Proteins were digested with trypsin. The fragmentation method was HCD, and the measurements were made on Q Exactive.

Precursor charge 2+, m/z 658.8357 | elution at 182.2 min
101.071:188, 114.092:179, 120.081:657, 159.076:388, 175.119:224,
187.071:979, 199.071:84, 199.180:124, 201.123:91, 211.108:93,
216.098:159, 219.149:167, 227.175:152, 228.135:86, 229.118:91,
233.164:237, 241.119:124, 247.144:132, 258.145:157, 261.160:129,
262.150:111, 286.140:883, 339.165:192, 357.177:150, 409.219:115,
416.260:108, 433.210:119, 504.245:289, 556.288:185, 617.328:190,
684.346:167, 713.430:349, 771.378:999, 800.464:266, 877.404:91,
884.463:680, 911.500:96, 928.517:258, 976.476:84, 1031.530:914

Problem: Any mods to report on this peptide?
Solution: The answer is no.

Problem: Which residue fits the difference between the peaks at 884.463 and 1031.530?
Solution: Here the gap is 147.067, a match for phenylalanine (F) with its residue mass of 147.068.

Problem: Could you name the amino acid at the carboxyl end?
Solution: R, arginine.

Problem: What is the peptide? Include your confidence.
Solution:
1. DAVFLSQFFSR (prob. 99%)

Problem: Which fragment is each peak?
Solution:
  771.378 y6
  187.071 b2
  1031.530 y8
  286.140 b3
  884.463 y7
  120.081 immonium F
  159.076 a2
  233.164 int(FL-CO)
  175.119 y1
  101.071 immonium Q
  556.288 y4
  684.346 y5
  219.149 int(VF-CO)
  216.098 int(SQ)
  258.145 a3
  247.144 int(VF)
  261.160 int(FL)
  433.210 b4
  409.219 y3
  262.150 y2
  201.123 int(LS)

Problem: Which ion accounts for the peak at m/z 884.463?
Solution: The m/z 884.463 peak is y7, meaning the last 7 residues (LSQFFSR), charge 1+.

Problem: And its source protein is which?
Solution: UPF0598 protein C8orf82 homolog (A0A674GAN5), residues 56 to 66.

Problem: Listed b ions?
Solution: b2, b3 and b4.